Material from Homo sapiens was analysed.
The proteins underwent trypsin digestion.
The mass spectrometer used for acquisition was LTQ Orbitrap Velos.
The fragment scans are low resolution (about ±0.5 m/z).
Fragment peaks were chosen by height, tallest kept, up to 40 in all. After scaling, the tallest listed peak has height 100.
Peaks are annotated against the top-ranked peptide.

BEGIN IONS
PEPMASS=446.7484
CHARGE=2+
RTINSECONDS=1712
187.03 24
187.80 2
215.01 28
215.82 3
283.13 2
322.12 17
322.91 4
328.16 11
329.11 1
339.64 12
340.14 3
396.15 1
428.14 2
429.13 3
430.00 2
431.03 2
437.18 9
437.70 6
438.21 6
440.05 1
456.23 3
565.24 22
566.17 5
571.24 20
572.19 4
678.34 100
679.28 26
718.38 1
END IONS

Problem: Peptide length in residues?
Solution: 7 residues long.

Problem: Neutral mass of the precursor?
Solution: In daltons, 891.482, from (m/z − 1.00728) × 2.

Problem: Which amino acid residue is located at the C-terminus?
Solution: R = arginine.

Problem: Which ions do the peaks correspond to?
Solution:
mz,ion
322.12,y2 +FR
437.18,y3 +D
565.24,y4 +Q
678.34,y5 +L
339.64,y5++
215.01,b2 +TL
328.16,b3 +L
456.23,b4 +Q
571.24,b5 +D
718.38,b6 +F
187.03,a2
437.70,precursor-H2O++
566.17,y4 M+1
572.19,b5 M+1
679.28,y5 M+1

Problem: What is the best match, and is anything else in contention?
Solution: TLLQDFR (prob. 99%)

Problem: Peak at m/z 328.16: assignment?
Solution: That's b3 at m/z 328.16, in other words the first 3 residues (TLL), charge 1+.

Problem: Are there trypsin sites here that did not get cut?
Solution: There are none.

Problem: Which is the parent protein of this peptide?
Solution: Protein AMBP (AMBP, P02760), residues 160 to 166.